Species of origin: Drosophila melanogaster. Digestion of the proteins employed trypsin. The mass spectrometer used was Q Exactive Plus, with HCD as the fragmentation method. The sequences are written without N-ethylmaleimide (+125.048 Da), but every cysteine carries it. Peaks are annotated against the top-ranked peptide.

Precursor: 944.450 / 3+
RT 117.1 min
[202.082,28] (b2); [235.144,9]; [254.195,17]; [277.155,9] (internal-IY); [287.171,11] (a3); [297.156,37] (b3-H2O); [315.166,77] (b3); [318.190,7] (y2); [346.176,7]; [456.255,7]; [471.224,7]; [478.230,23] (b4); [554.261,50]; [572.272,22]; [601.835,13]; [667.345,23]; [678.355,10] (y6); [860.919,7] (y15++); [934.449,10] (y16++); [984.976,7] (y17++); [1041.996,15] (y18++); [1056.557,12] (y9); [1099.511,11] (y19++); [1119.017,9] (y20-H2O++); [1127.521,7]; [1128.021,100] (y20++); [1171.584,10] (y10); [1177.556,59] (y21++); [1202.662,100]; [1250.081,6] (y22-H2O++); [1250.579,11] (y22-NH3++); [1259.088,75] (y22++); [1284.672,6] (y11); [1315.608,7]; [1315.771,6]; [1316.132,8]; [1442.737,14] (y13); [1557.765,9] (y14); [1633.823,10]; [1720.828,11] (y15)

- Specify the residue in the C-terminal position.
  Lysine [K].

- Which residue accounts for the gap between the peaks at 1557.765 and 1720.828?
  The gap comes to 163.063. The residue that fits is tyrosine (Y), residue mass 163.063.

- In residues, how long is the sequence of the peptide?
  Peptide length = 25 residues.

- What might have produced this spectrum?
  NSIYVGDNTFYDSALDHQLSTTAYK(+8.01) (near certain, 99%)

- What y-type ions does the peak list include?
  y2, y6, y9, y10, y11, y13, y14, y15, y16, y17, y18, y19, y20, y21 and y22.

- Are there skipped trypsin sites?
  Missed cleavages: none.